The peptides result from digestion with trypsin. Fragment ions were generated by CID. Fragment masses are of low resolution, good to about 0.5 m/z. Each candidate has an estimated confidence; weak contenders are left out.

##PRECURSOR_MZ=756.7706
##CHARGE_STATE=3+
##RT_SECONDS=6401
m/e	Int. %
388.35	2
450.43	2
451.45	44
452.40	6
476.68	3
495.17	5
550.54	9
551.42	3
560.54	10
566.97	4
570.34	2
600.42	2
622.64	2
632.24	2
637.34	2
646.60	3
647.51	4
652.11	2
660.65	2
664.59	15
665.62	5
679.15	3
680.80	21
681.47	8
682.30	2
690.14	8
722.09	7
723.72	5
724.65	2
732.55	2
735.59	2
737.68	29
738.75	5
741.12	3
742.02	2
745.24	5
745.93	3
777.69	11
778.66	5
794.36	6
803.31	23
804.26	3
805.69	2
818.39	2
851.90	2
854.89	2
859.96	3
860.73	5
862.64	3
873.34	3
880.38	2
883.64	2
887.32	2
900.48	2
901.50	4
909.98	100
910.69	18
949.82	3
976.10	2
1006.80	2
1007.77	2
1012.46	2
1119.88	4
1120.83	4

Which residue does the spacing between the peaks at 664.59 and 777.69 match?
The gap is 113.10, which matches leucine or isoleucine (L/I), residue mass 113.08.

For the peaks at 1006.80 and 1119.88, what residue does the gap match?
Difference 113.08, in line with leucine or isoleucine (L/I) (residue mass 113.08).

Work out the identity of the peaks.
451.45 (y1); 550.54 (y2); 664.59 (y3); 777.69 (y4); 862.64 (b5); 1006.80 (b7); 1119.88 (b8); 560.54 (b8^2); 690.14 (b11^2); 803.31 (b13^2); 909.98 (b15^2); 647.51 (y3-17); 737.68 (b12-18^2); 452.40 (y1 M+1); 665.62 (y3 M+1); 778.66 (y4 M+1); 1120.83 (b8 M+1)

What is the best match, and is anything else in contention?
[TMTpro]-VEVETSGIGDSLLNVK[TMTpro]
Confidence: almost certain